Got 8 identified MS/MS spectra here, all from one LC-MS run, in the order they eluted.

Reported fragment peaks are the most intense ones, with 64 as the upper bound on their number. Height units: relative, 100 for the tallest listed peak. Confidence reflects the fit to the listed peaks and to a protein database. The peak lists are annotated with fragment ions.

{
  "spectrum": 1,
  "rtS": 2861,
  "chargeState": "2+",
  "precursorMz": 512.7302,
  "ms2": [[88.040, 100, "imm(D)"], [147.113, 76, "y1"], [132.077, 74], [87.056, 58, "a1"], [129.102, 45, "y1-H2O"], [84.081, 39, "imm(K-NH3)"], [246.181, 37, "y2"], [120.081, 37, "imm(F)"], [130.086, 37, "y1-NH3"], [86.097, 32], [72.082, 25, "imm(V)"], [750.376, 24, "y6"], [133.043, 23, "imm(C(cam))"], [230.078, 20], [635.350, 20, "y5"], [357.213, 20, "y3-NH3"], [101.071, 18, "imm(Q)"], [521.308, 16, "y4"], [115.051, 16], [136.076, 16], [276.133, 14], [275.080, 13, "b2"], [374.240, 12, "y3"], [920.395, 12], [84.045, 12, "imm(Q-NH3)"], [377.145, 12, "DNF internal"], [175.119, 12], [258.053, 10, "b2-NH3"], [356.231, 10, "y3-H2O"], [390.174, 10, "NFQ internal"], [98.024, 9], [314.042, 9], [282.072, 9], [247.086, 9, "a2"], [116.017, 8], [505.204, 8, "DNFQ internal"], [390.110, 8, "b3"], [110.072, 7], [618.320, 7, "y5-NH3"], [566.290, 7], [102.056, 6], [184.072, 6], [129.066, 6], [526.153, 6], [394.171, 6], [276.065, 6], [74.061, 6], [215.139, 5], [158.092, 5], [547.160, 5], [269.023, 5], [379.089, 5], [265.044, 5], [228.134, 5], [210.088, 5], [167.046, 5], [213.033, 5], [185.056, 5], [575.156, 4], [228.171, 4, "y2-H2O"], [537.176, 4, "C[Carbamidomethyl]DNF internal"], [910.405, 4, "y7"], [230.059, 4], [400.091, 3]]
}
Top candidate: NC[Carbamidomethyl]DNFQVK
How sure: 0.99
Other candidates: n/a
Theoretical neutral mass: 1023.4444 Da

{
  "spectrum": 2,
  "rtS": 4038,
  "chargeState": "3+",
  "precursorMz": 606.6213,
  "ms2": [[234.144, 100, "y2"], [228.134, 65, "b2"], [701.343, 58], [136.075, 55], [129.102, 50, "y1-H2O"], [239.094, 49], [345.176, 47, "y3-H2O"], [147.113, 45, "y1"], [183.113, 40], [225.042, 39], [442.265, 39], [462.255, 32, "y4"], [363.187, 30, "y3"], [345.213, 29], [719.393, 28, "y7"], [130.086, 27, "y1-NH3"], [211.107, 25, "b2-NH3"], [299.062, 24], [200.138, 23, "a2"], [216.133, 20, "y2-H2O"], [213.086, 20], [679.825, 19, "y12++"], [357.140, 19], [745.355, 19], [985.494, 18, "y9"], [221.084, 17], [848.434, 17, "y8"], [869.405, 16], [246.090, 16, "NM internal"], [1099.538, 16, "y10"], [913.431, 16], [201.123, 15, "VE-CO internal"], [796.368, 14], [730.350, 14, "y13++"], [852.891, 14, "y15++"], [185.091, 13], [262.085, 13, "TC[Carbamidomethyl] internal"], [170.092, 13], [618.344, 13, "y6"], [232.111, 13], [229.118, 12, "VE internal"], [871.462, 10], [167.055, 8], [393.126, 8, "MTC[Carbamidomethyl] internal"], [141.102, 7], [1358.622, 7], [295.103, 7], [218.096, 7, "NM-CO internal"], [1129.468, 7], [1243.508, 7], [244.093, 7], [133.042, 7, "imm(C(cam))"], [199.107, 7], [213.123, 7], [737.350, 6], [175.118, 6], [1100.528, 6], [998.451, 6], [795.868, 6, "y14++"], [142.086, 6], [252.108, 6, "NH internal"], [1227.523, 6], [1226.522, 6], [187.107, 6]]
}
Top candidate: INMTC[Carbamidomethyl]VNHETGVVESK
How sure: 0.99
Other candidates: n/a
Theoretical neutral mass: 1816.8448 Da

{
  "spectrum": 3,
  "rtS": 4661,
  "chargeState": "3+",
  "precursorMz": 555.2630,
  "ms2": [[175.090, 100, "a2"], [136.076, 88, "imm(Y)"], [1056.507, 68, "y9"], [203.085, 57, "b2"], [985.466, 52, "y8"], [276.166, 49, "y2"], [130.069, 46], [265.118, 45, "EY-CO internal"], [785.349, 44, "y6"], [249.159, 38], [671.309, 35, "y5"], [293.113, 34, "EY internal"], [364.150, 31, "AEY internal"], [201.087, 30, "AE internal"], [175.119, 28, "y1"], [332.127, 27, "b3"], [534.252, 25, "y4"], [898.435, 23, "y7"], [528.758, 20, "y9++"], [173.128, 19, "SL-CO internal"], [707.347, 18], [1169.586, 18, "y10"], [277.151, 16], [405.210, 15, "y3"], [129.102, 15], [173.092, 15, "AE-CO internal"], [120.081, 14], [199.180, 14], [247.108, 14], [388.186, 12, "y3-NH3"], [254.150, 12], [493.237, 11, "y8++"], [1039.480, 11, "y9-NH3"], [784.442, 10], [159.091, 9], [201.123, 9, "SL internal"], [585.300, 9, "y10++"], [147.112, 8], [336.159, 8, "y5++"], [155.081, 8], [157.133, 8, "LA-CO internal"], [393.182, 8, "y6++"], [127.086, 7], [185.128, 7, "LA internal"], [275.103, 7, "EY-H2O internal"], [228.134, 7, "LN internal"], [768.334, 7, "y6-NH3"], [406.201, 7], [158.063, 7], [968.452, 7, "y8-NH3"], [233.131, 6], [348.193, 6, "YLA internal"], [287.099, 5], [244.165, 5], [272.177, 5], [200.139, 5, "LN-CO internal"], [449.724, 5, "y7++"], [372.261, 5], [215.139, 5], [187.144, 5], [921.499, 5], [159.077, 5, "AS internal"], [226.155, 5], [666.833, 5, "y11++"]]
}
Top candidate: MAEYLASLNHEETR
How sure: 0.99
Other candidates: n/a
Theoretical neutral mass: 1662.7672 Da

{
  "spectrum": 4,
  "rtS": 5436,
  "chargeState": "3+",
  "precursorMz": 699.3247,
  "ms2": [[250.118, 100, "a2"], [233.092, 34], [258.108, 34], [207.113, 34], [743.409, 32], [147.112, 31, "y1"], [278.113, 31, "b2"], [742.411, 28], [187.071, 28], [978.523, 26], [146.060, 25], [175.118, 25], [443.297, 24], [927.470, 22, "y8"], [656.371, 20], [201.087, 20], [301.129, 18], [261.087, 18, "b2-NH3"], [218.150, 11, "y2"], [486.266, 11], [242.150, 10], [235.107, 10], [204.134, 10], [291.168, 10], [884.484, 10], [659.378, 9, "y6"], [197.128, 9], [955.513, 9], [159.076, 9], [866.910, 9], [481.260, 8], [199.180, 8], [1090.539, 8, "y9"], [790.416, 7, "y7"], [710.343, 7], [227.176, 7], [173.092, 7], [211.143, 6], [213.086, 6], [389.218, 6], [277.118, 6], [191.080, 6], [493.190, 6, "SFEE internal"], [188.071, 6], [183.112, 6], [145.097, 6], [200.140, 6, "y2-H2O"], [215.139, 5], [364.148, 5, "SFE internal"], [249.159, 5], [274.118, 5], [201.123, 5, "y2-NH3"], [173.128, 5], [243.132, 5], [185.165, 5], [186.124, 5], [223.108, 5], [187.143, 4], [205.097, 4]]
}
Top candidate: NYSFEEVHYHMAEQLAK
How sure: 0.90
Other candidates: n/a
Theoretical neutral mass: 2094.9469 Da

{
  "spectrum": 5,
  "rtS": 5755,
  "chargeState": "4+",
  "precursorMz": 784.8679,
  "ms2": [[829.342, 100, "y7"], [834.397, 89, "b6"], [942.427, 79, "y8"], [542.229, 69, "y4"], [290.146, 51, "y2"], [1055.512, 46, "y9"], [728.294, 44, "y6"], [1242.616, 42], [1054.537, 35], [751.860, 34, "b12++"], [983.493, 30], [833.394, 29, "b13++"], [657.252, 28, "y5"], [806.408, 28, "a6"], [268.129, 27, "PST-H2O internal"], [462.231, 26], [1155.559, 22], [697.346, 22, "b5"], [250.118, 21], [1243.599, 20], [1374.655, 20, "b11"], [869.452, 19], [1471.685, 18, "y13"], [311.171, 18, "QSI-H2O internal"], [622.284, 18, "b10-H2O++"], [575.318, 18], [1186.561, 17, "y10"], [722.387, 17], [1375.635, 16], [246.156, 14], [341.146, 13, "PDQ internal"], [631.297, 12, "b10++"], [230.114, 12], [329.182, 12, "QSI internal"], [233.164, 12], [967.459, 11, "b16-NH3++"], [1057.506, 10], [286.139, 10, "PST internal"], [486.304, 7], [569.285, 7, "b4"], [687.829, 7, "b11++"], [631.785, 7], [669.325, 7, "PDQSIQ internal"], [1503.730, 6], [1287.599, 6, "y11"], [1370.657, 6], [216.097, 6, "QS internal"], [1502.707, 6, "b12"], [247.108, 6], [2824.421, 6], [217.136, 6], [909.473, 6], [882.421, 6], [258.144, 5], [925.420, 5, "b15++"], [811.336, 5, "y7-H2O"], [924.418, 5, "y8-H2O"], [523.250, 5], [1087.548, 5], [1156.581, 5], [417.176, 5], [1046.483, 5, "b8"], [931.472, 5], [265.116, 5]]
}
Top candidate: RPWEQHPDQSIQYPSTMLLTADHDDR
How sure: 0.99
Other candidates: n/a
Theoretical neutral mass: 3135.4468 Da
Protein: Prolyl endopeptidase (LOC100812955, A0A0R0GGG0)
Protein's organism: Glycine max

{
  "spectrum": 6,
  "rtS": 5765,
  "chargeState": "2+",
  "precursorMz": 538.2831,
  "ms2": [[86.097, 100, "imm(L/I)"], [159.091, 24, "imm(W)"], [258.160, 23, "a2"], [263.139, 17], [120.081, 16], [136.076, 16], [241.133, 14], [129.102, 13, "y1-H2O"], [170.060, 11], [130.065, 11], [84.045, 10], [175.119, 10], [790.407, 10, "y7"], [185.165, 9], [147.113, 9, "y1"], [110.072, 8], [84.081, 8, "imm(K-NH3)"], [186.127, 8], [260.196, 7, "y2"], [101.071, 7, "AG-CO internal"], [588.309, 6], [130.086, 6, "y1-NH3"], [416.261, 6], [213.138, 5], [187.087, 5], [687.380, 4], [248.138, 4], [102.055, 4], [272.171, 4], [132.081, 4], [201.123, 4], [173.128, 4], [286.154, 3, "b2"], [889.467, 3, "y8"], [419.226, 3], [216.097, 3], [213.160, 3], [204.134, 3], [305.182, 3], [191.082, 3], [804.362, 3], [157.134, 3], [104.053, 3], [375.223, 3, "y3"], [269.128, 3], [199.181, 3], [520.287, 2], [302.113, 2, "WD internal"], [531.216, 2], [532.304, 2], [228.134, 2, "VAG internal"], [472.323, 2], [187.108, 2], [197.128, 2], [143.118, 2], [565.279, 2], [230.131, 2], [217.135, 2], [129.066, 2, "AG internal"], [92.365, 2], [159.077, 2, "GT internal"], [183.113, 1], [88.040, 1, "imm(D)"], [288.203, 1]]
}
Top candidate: WVAGTWDLK
How sure: 0.99
Other candidates: n/a
Theoretical neutral mass: 1074.5498 Da
Protein: Lil3 protein (LOC100789538, I1K0W3)
Protein's organism: Glycine max

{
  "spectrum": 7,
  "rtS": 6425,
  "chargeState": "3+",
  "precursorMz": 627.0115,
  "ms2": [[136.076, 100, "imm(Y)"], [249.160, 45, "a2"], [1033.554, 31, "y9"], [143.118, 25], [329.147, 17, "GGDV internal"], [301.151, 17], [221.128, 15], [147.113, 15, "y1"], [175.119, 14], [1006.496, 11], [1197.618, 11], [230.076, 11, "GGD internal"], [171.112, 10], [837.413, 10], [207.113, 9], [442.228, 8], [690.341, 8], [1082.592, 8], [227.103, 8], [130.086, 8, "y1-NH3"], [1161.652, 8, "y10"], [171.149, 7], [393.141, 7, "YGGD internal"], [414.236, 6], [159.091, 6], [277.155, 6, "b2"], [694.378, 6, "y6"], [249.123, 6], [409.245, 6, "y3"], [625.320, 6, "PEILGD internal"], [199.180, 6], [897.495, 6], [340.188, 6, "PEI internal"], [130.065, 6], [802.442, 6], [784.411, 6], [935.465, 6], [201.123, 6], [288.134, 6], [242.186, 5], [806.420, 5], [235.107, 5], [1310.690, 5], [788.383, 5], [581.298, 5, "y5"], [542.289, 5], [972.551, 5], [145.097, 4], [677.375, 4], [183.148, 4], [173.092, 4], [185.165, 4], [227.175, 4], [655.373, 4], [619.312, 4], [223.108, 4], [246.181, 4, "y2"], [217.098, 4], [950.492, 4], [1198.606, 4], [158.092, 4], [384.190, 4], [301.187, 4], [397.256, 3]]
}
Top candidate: LYGGDVLKPEILGDYVK
How sure: 0.99
Other candidates: n/a
Theoretical neutral mass: 1878.0139 Da
Protein: Amidase domain-containing protein (LOC100807674, I1LBD3)
Protein's organism: Glycine max

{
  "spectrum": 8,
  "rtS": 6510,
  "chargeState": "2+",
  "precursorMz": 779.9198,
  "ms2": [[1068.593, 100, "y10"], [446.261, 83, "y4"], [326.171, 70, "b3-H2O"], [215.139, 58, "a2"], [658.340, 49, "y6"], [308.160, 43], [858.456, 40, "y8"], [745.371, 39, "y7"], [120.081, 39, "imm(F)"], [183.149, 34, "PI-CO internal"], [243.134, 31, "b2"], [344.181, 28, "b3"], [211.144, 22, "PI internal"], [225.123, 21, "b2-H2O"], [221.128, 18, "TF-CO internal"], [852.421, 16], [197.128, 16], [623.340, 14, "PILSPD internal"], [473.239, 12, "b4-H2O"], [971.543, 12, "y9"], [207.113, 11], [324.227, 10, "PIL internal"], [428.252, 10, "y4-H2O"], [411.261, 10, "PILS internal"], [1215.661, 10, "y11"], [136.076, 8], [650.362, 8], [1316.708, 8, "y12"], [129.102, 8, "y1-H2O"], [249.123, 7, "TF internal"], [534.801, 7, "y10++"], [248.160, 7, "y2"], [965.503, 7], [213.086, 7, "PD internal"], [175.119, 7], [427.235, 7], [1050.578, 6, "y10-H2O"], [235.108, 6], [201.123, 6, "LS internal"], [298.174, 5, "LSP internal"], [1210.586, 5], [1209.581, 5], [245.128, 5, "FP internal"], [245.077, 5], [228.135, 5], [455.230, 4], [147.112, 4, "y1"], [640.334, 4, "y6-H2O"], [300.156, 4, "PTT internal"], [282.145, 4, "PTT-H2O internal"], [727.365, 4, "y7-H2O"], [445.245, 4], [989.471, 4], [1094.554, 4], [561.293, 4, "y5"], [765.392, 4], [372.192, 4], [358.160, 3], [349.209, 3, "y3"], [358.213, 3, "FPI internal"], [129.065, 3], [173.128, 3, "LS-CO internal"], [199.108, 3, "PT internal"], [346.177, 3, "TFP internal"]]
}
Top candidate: EITFPILSPDPTTK
How sure: 0.99
Other candidates: n/a
Theoretical neutral mass: 1557.8290 Da
Protein: Cytochrome f (petA, P49161)
Protein's organism: Glycine max

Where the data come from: Sample organism: Glycine max. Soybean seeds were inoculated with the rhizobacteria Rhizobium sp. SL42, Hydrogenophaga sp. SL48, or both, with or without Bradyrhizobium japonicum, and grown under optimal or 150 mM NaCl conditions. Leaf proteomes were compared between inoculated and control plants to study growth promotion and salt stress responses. Sample details: material: leaf; setting: growth chamber, vermiculite; time: 28 days after planting. The protease here was trypsin. Acquisition instrument: Q Exactive HF.